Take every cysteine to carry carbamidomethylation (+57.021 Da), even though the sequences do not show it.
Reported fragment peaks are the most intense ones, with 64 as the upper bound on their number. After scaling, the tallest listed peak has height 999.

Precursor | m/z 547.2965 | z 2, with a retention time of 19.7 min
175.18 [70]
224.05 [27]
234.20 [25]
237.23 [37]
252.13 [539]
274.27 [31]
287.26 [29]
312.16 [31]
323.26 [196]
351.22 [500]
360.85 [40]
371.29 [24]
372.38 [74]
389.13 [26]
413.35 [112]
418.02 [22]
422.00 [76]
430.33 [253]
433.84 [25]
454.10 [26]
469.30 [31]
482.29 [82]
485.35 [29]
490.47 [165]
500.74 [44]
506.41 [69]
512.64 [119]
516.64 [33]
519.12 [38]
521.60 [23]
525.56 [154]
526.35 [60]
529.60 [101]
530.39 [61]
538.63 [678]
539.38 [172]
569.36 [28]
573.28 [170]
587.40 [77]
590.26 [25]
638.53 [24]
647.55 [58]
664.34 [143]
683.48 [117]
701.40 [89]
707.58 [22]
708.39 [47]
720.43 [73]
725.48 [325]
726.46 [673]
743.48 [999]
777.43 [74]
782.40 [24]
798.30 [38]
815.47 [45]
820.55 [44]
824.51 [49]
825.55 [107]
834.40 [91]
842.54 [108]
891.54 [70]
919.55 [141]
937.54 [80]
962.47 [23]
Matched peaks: 175.18: y1 | 274.27: y2 | 430.33: y3 | 743.48: y6 | 372.38: y6^2 | 842.54: y7 | 490.47: y8^2 | 252.13: b3 | 351.22: b4 | 664.34: b7 | 820.55: b8 | 919.55: b9 | 413.35: y3-NH3 | 726.46: y6-NH3 | 824.51: y7-H2O | 825.55: y7-NH3 | 962.47: y8-NH3 | 234.20: b3-H2O | 323.26: a4 | 891.54: a9 | 538.63: parent-H2O^2
What it could be:
1. GGHVPTDRVR: 0.99
Modified residues: none
Elemental formula: C45H76N18O14
Theoretical neutral mass: 1092.5788 Da
Share of listed intensity explained: 64%
Bonds covered: 6 of 9
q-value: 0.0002
Observed mass: 1092.578 Da
Order not fixed by the main ion series: P5-D7

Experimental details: Experimental condition: run type: fraction series; organism: Candidatus Nanohaloarchaeum antarcticus with Halorubrum lacusprofundi (enrichment co-culture); material: cells (whole cell protein extract); extract: SDS-PAGE gel slice, in-gel trypsin digest; fraction: gel slice 52-95 kDa. Proteins were digested with trypsin. Acquired on Orbitrap Fusion Lumos. The fragment scans are low resolution (about ±0.5 m/z).